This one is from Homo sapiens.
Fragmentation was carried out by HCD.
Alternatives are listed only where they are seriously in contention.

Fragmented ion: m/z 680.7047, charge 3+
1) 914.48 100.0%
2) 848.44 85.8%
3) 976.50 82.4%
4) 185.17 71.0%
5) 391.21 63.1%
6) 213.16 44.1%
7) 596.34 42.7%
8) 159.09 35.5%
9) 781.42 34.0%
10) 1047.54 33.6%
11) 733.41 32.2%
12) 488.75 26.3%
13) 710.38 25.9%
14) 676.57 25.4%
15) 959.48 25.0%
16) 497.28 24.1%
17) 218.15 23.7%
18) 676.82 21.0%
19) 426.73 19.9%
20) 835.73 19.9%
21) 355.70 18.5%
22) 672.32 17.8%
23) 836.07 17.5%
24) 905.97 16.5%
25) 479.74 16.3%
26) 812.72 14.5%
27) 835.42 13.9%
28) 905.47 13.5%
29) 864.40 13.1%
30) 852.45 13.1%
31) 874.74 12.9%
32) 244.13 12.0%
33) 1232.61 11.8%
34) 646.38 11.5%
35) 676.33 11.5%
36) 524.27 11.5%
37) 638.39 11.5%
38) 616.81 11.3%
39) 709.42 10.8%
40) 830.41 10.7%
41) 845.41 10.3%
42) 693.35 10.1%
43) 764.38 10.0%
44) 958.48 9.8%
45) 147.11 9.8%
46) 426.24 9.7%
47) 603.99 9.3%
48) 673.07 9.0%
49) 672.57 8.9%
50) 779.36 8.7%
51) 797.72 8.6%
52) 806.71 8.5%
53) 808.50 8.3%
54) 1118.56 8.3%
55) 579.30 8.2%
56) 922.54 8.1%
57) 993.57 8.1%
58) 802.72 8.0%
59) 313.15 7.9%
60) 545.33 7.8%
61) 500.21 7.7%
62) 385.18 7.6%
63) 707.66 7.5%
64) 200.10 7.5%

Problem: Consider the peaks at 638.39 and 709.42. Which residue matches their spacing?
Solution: It works out to 71.03, which fits alanine (A) (residue mass 71.04).

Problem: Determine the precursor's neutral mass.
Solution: 2039.092 Da; that is (m/z − 1.00728) times 3.

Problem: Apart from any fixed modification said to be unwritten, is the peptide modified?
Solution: Negative.

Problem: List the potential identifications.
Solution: VIPNTLAVNAAQDSTDLVAK (0.99)

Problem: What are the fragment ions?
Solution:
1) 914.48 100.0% [y18++]
2) 848.44 85.8% [y8+]
3) 976.50 82.4% [y9+]
4) 185.17 71.0% [a2+]
5) 391.21 63.1% [?]
6) 213.16 44.1% [b2+]
7) 596.34 42.7% [int. PNTLAV]
8) 159.09 35.5% [?]
9) 781.42 34.0% [?]
10) 1047.54 33.6% [y10+]
11) 733.41 32.2% [y7+]
12) 488.75 26.3% [y9++]
13) 710.38 25.9% [?]
14) 676.57 25.4% [?]
15) 959.48 25.0% [y9-NH3+]
16) 497.28 24.1% [?]
17) 218.15 23.7% [y2+]
18) 676.82 21.0% [?]
19) 426.73 19.9% [?]
20) 835.73 19.9% [?]
21) 355.70 18.5% [?]
22) 672.32 17.8% [?]
23) 836.07 17.5% [?]
24) 905.97 16.5% [y18-NH3++]
25) 479.74 16.3% [y9-H2O++]
26) 812.72 14.5% [?]
27) 835.42 13.9% [?]
28) 905.47 13.5% [y18-H2O++]
29) 864.40 13.1% [?]
30) 852.45 13.1% [?]
31) 874.74 12.9% [?]
32) 244.13 12.0% [?]
33) 1232.61 11.8% [y12+]
34) 646.38 11.5% [y6+]
35) 676.33 11.5% [?]
36) 524.27 11.5% [y10++]
37) 638.39 11.5% [b6+]
38) 616.81 11.3% [y12++]
39) 709.42 10.8% [b7+]
40) 830.41 10.7% [?]
41) 845.41 10.3% [?]
42) 693.35 10.1% [y14-NH3++]
43) 764.38 10.0% [?]
44) 958.48 9.8% [y9-H2O+]
45) 147.11 9.8% [y1+]
46) 426.24 9.7% [int. IPNT]
47) 603.99 9.3% [?]
48) 673.07 9.0% [?]
49) 672.57 8.9% [?]
50) 779.36 8.7% [?]
51) 797.72 8.6% [?]
52) 806.71 8.5% [?]
53) 808.50 8.3% [b8+]
54) 1118.56 8.3% [y11+]
55) 579.30 8.2% [?]
56) 922.54 8.1% [b9+]
57) 993.57 8.1% [b10+]
58) 802.72 8.0% [?]
59) 313.15 7.9% [int. PNT]
60) 545.33 7.8% [y5+]
61) 500.21 7.7% [?]
62) 385.18 7.6% [int. NAAQ]
63) 707.66 7.5% [?]
64) 200.10 7.5% [int. AQ]

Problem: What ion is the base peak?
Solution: Ion y18++ is the peak at m/z 914.48: the last 18 residues (PNTLAVNAAQDSTDLVAK), charge 2+.